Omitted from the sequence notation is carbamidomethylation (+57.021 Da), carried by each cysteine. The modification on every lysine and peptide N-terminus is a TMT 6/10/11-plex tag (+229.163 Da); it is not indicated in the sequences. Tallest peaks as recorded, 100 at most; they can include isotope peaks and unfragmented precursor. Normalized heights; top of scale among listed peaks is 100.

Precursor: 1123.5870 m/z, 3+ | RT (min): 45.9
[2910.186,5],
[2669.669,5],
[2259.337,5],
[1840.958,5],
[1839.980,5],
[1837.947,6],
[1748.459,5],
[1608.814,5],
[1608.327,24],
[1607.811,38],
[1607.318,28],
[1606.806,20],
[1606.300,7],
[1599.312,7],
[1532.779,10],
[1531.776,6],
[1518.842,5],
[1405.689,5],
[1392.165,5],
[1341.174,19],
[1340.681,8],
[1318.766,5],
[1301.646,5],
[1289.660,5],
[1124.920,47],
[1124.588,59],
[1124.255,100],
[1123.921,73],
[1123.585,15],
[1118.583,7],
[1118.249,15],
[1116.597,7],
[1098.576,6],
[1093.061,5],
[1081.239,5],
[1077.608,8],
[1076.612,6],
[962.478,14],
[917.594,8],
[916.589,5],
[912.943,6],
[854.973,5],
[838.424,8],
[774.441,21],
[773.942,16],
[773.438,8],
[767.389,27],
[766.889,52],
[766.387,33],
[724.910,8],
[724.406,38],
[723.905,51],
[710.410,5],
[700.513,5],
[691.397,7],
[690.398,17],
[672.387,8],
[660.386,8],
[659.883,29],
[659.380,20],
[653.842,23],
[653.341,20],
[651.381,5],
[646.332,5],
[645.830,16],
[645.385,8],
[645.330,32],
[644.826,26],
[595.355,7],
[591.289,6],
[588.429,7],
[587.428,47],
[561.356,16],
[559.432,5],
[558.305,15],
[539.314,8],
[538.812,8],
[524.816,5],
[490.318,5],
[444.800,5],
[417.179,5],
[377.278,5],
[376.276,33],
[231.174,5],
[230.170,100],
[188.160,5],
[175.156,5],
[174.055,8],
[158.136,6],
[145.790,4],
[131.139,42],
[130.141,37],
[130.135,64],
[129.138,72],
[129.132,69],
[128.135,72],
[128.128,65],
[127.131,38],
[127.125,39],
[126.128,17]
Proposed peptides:
1. KLSECLQEVYEPEW[Trp->Kynurenin]PGRDEANK (highly likely)
Chemical formula: C139[13C]12H237N34[15N]3O47S; Monoisotopic mass: 3367.7327 Da; Precursor error: +1.9 ppm; Matched intensity: 65%; Backbone bonds with an ion: 16 of 21; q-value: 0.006; Order not shown by the fragments: S3-E4, P12-E13, P15-D18
What each peak is: 230.170 tag ion, 128.135 reporter ion, 129.138 reporter ion, 129.132 reporter ion, 128.128 reporter ion, 130.135 reporter ion, 766.889 y11²⁺ 13C, 723.905 b8²⁺, 587.428 b1, 131.139 reporter ion, 127.125 reporter ion, 127.131 reporter ion, 724.406 b8²⁺ 13C, 130.141 reporter ion, 376.276 y1, 766.387 y11²⁺, 645.330 y9-NH3²⁺ 13C, 659.883 b7²⁺ 13C, 767.389 y11²⁺ 13C2, 644.826 y9-NH3²⁺, 653.842 y9²⁺ 13C, 659.380 b7²⁺, 653.341 y9²⁺, 126.128 reporter ion, 690.398 y4, 645.830 y9-NH3²⁺ 13C2, 561.356 y3, 558.305 y8²⁺, 1123.585 precursor³⁺, 1532.779 y11 13C, 538.812 b5²⁺, 672.387 y4-H2O, 539.314 b5²⁺ 13C, 724.910 b8²⁺ 13C2, 773.438 b9²⁺, 1077.608 b5 13C, 660.386 b7²⁺ 13C2, 588.429 b1 13C, 595.355 b6²⁺, 691.397 y4 13C, 1098.576 y8-NH3, 1531.776 y11, 1076.612 b5, 559.432 a1, 646.332 y9-NH3²⁺ 13C3, 700.513 b2, 231.174 tag ion 13C, 377.278 y1 13C, 417.179 internal-PEW[Trp->Kynurenin], 854.973 b10²⁺, 916.589 b4, 490.318 y2

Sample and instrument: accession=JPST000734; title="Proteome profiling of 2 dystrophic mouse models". In terms of species, the sample is from Mus musculus. Experimental condition: strain: C57BL/6 background; material: tibialis anterior muscle; health: mixed: healthy and Duchenne muscular dystrophy models; time: 16 weeks of age; multiplexed genotypes: wild type, mdx, mdx52 (3 mice each); fraction: IEF fraction 48. The proteins underwent trypsin digestion. The instrument was Q Exactive, and the fragmentation method was HCD.